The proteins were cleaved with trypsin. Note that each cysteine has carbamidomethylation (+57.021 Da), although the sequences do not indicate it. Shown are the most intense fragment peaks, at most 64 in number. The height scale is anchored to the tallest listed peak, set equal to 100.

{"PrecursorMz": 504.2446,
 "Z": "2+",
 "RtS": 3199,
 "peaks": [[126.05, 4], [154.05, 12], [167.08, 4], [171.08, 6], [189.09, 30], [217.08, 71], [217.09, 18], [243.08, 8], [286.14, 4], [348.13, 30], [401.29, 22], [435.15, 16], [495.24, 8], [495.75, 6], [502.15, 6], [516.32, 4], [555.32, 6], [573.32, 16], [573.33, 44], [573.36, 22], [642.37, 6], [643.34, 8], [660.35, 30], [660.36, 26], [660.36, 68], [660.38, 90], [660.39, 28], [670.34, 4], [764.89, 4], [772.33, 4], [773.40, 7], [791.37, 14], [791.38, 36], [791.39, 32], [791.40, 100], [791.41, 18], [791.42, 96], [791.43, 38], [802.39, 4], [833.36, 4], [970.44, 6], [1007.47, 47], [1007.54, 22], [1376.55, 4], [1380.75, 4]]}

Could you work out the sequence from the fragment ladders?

The neutral mass calculated from the precursor m/z 504.2446 and charge 2+ is 1006.475 Da.

The y-ion series, read from the C-terminus, with a start of 19.018 (water plus a proton):
y ion 401.29: +382.27 = residues not identified by this step
y ion 516.32: +115.03 = D
y ion 573.33: +57.01 = G
y ion 660.36: +87.03 = S
y ion 791.41: +131.05 = M
Subtracting the last y ion from MH+: 216.07 = a gap, perhaps D + T, or E + S

b ladder, read from the N-terminal end, beginning with a proton (1.007):
b2 217.08: +216.07 = a gap, perhaps D + T, or E + S
b3 348.13: +131.05 = M
b4 435.15: +87.02 = S
b ion 833.36: +398.21 = residues not identified by this step
Spacing between the final b ion and MH+ minus water: 156.11 = R

Between the cleavages of b 833.36 and y 401.29, by the precursor mass: 226.16 = tentatively L/I + L/I

These steps get as far as <216.07>MSGD<226.16>R, leaving the gaps open.

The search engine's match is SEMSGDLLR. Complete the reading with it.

The gap of 216.07 is SE, calculated 216.075.
The gap of 226.16 is LL, calculated 226.168.
Peptide mass: 1006.475 Da (calculated).

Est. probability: 0.99
Peak annotations: a2 189.09, b2 217.08, GDL internal 286.14, b3 348.13, y3 401.29, b4 435.15, precursor-H2O^2 495.24, y4 516.32, y5-H2O 555.32, y5 573.33, y6-H2O 642.37, y6-NH3 643.34, y6 660.36, y7-H2O 773.40, y7 791.41, b8 833.36